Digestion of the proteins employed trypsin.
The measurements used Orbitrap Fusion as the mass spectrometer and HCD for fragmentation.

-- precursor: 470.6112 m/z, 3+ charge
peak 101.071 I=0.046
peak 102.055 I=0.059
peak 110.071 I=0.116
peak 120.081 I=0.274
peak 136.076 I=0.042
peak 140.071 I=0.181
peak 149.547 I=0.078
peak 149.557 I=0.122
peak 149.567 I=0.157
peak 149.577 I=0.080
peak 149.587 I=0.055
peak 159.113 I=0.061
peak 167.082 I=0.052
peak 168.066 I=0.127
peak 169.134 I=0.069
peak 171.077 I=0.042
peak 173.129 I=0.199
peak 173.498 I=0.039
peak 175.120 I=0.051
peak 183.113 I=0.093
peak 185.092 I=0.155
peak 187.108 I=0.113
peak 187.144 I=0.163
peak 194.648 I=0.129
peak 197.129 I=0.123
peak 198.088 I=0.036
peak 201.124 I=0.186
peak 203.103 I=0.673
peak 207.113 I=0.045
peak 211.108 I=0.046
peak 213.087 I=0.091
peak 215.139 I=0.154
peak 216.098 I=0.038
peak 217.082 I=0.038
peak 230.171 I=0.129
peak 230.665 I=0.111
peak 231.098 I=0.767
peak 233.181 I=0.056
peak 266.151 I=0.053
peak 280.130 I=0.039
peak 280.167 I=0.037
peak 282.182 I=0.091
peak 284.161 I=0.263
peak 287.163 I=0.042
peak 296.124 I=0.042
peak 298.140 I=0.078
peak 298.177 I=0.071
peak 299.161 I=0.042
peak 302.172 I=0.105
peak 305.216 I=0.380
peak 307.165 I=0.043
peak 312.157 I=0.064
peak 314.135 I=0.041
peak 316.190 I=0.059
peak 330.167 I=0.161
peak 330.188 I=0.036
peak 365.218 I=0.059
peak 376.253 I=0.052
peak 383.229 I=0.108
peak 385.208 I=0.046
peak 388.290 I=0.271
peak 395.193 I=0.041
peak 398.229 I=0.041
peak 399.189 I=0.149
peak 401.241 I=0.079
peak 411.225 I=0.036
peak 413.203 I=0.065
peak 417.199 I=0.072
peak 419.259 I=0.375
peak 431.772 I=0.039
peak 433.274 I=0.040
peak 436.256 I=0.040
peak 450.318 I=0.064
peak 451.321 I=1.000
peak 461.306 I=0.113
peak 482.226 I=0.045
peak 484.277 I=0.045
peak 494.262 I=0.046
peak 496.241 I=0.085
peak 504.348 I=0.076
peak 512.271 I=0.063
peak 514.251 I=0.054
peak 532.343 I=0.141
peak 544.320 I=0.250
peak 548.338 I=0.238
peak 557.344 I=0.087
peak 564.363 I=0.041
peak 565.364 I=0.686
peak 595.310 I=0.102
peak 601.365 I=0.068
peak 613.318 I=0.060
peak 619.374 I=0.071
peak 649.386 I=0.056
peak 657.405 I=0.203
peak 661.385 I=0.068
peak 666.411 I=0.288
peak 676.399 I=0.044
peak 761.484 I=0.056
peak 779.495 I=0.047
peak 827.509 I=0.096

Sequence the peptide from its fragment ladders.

A neutral mass of 1408.812 Da follows from the precursor at m/z 470.6112 with charge 3+.

y series, reading in from the C-terminus, initial value water plus a proton (19.018):
y1 451.321: +432.303 = K(+304.21)
y2 565.364: +114.043 = N
y3 666.411: +101.047 = T
y4 779.495: +113.084 = L/I
The last y ion falls 630.32 short of MH+, which corresponds to a gap, not read here

In the b series, reading runs from the N-terminus and begins at a proton (1.007):
b2 231.098: +230.091 = a gap, perhaps E + T, or M + V
b3 330.167: +99.069 = V
b4 417.199: +87.032 = S

b 417.199 plus y 779.495 differs from the neutral mass plus two protons by 214.13 = a gap, perhaps L/I + T

Partial sequence: <230.091>VS<214.13>LTNK(+304.21). L stands for leucine or isoleucine, which have the same mass.

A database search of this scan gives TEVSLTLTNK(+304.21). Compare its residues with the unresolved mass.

230.091 Da is TE, whose residues add up to 230.090.
214.13 Da is LT, whose residues add up to 214.132.
Peptide mass: 1408.810 Da (calculated).

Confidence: 99%
Ions assigned: 451.321 (y1); 565.364 (y2); 666.411 (y3); 779.495 (y4); 231.098 (b2); 330.167 (b3); 417.199 (b4); 548.338 (y2-NH3); 649.386 (y3-NH3); 761.484 (y4-H2O); 431.772 (y5-H2O++); 213.087 (b2-H2O); 312.157 (b3-H2O); 399.189 (b4-H2O); 512.271 (b5-H2O); 613.318 (b6-H2O); 203.103 (a2); 302.172 (a3); 298.177 (internal-TLT-H2O); 316.190 (internal-TLT); 401.241 (internal-VSLT); 102.055 (imm. E); 305.216 (whole tag)